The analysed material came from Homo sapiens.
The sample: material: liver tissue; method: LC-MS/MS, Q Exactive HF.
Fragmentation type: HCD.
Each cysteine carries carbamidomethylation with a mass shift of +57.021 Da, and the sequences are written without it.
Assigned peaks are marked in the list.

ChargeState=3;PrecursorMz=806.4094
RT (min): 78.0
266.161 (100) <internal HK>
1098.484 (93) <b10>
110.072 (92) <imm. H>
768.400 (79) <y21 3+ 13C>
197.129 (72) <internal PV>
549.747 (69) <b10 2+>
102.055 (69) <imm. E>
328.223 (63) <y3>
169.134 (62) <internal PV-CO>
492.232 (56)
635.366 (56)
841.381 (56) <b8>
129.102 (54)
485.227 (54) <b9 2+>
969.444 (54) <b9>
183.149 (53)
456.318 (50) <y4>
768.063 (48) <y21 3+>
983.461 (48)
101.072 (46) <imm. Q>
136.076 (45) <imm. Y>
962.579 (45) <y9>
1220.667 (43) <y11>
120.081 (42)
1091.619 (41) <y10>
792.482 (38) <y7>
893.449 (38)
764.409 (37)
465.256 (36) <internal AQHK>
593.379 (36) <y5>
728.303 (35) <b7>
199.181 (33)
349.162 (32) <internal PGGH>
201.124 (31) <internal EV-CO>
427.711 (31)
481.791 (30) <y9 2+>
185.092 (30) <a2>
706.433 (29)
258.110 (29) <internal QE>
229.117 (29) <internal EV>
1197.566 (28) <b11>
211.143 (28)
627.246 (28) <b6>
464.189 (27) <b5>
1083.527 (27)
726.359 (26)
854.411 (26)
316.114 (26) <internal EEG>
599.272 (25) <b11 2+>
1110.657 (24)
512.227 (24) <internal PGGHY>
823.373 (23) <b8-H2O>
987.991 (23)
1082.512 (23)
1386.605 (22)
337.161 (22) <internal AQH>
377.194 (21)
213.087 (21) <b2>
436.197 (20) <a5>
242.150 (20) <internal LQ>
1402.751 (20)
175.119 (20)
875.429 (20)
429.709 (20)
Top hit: DPGGHYTLQEVEEGLAQHKPVL - 99%
Mods: none | Source protein: Alanine--glyoxylate aminotransferase (AGXT, P21549) | Observed mass: 2416.206 Da